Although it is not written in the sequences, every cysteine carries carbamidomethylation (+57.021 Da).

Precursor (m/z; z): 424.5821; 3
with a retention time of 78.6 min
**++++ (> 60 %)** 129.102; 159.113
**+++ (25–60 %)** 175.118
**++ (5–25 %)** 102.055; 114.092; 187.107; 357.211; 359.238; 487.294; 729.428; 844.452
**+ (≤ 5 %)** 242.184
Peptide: SVLKDIEQAIR
How sure: 0.99
Close rivals: none found
Modified residues: none; Calculated mass: 1270.7245 Da; Mass error: -0.0 ppm; Intensity explained: 68%; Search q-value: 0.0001
Fragment annotation: imm E at 102.06; a2 at 159.11; y1 at 175.12; b2 at 187.11; int. LK at 242.18; int. LKD at 357.21; y3 at 359.24; y4 at 487.29; y6 at 729.43; y7 at 844.45

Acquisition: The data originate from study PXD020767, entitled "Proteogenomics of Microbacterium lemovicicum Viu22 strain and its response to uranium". Sample organism: Microbacterium sp. LEw-1055. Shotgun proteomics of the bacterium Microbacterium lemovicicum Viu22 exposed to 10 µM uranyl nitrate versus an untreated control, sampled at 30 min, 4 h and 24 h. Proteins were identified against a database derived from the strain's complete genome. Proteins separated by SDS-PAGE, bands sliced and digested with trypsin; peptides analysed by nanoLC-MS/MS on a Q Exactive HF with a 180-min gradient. Experimental condition: strain: Viu22. Digestion of the proteins employed trypsin. The mass spectrometer used for acquisition was Q Exactive HF.